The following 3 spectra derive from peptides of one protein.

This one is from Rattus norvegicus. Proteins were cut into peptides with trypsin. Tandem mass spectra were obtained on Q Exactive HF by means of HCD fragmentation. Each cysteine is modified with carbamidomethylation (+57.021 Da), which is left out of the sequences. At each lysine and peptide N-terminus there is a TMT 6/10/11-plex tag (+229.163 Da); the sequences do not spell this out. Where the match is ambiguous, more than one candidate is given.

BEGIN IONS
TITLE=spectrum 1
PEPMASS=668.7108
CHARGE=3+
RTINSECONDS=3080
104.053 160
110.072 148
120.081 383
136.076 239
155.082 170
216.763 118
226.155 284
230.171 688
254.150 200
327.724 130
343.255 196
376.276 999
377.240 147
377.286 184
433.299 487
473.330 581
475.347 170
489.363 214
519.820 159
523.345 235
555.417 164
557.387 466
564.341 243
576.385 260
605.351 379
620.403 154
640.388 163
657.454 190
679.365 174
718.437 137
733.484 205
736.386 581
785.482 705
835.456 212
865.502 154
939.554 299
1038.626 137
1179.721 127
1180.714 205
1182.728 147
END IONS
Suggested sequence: TLLPMPGVMVGDMGK (prob. 0.98)
Marked peaks: 104.053: Imm-M; 155.082: int. PG; 230.171: intact tag; 254.150: int. PGV; 376.276: y1; 433.299: y2; 557.387: b3; 564.341: y3; 679.365: y4; 736.386: y5; 785.482: b5; 835.456: y6; 939.554: b7; 1038.626: b8

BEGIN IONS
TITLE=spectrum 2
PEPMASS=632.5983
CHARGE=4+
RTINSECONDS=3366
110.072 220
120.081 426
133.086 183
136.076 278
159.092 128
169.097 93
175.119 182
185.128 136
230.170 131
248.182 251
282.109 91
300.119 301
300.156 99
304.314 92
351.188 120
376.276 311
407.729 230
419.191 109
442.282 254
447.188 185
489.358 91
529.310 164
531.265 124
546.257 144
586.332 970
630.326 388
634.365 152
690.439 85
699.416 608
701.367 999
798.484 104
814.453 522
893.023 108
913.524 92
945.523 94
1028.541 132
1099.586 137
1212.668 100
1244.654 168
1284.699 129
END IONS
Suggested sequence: DDAVALVDAIAPSDFVLGSPIGR (prob. 0.99)
Marked peaks: 120.081: Imm-F; 169.097: int. AP; 175.119: y1; 185.128: int. AL; 230.170: intact tag; 282.109: int. PSD-18; 300.119: int. PSD; 300.156: int. DAI; 442.282: y4; 447.188: int. PSDF; 529.310: y5; 531.265: b3; 546.257: int. PSDFV; 586.332: y6; 630.326: b4; 699.416: y7; 701.367: b5; 798.484: y8; 814.453: b6; 913.524: b7; 1028.541: b8; 1099.586: b9; 1212.668: b10; 1244.654: y12

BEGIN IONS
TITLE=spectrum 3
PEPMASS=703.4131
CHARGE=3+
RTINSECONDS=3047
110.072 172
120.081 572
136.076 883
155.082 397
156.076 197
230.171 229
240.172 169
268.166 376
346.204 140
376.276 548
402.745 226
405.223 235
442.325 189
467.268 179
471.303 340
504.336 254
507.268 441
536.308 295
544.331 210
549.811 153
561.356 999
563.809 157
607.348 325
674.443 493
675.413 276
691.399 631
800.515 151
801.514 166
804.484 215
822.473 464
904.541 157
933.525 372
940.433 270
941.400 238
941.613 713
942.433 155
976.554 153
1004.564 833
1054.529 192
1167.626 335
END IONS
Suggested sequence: TVNFLEAYPGILGQK (prob. 0.99)
Marked peaks: 120.081: Imm-F; 136.076: Imm-Y; 155.082: int. PG; 230.171: intact tag; 268.166: int. PGI; 376.276: y1; 471.303: y7^2; 504.336: y2; 544.331: b3; 561.356: y3; 674.443: y4; 691.399: b4; 804.484: b5; 933.525: b6; 1004.564: b7; 1167.626: b8

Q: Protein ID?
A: Peroxisomal acyl-coenzyme A oxidase 3 (Acox3, Q63448).

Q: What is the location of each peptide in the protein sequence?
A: TLLPMPGVMVGDMGK (235-249), TVNFLEAYPGILGQK (485-499), DDAVALVDAIAPSDFVLGSPIGR (635-657).

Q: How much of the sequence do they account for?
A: Of the 700 residues in the protein, the peptides cover 53, or 8%.